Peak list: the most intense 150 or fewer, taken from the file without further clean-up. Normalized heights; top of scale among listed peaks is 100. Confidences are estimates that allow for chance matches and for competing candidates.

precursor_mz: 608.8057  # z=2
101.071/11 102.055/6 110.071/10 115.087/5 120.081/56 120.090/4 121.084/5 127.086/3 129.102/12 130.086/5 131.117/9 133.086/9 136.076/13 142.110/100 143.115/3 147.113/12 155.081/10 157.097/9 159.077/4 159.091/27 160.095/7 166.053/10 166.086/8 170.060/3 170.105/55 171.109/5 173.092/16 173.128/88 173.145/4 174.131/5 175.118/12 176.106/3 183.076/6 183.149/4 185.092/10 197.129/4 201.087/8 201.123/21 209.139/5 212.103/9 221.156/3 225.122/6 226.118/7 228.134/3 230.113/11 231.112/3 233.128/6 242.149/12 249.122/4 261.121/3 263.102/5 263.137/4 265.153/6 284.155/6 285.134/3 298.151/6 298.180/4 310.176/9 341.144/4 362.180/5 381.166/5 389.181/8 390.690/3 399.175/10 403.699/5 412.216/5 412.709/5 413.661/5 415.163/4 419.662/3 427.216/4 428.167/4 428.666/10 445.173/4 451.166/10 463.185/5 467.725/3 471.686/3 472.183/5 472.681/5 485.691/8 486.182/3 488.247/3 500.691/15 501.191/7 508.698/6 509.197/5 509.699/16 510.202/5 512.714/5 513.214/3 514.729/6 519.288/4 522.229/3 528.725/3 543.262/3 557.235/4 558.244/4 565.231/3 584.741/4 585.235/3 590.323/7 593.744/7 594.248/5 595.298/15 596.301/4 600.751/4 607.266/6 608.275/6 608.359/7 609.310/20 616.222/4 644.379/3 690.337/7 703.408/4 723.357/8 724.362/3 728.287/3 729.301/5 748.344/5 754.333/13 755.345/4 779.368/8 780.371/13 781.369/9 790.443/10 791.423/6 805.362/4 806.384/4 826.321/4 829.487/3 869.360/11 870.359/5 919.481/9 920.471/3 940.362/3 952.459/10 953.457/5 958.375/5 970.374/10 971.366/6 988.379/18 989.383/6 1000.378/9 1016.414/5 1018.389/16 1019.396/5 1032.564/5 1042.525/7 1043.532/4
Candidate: HFNPVQTQVF 0.60
Fragment annotation: {"120.081": "immonium F", "595.298": "b5", "101.071": "immonium Q", "110.071": "immonium H", "399.175": "b3", "952.459": "b8", "166.086": "y1", "723.357": "b6", "298.151": "b5 2+", "265.153": "y2", "403.699": "b7-H2O 2+", "953.457": "b8 iso1", "381.166": "b3-H2O", "362.180": "b6 2+", "121.084": "immonium F iso1", "596.301": "b5 iso1", "806.384": "b7-H2O", "467.725": "b8-H2O 2+", "724.362": "b6 iso1", "285.134": "b2"}

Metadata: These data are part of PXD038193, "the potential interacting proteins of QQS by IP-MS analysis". Material from Arabidopsis thaliana was analysed. Sample details: material: anthers; time: flower stage 12-15; genotype: QQS overexpression (35S:QQS-GFP); extract: anti-GFP immunoprecipitation. The protease here was trypsin. These are HCD spectra acquired on LTQ.